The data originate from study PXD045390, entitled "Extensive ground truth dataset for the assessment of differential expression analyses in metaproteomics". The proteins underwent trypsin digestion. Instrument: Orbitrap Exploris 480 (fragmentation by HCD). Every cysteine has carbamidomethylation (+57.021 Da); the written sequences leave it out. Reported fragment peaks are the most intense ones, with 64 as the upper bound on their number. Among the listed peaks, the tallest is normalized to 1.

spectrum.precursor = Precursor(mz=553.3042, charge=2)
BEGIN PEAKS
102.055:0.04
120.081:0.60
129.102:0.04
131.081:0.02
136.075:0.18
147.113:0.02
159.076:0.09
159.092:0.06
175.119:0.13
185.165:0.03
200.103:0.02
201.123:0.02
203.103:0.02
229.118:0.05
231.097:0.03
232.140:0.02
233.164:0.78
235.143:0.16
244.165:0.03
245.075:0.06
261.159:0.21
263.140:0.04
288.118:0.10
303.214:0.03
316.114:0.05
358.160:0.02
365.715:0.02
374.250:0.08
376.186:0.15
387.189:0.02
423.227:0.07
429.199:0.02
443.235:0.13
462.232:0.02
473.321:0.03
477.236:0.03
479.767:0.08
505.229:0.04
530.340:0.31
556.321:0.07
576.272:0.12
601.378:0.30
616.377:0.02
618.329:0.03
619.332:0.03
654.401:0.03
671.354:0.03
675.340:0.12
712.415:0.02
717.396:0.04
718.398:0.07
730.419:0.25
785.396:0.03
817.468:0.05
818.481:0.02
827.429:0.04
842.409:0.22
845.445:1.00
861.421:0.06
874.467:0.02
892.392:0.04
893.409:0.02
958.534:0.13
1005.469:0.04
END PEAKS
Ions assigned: [(102.055, "imm E"), (120.081, "imm F"), (175.119, "y1"), (201.123, "int. LD-CO"), (229.118, "int. LD"), (233.164, "a2"), (245.075, "int. DE"), (261.159, "b2"), (303.214, "y2"), (316.114, "int. DEA"), (358.160, "int. LDE"), (365.715, "y7²⁺"), (374.250, "y3"), (376.186, "b3"), (423.227, "y8²⁺"), (429.199, "int. LDEA"), (473.321, "y4"), (477.236, "a4"), (479.767, "y9²⁺"), (505.229, "b4"), (530.340, "y5"), (576.272, "b5"), (601.378, "y6"), (712.415, "y7-H2O"), (730.419, "y7"), (827.429, "y8-H2O"), (845.445, "y8"), (958.534, "y9")]
Call: FLDEAGVAKR, probability 0.99
Modified residues: none
Molecular formula: C49H80N14O15
Theoretical neutral mass: 1104.5928 Da
Error: +1.0 ppm
Intensity explained: 70%
Backbone bonds with an ion: 9 of 9
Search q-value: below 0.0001
Precursor neutral mass: 1104.594 Da
Another precursor seems to contribute: TGEVVQVM[Oxidation]PK/2 at m/z 552.29, with y1 147.113, b2 159.076, y2 244.165, b3 288.118, b4 387.189, y5 618.329, y6 717.396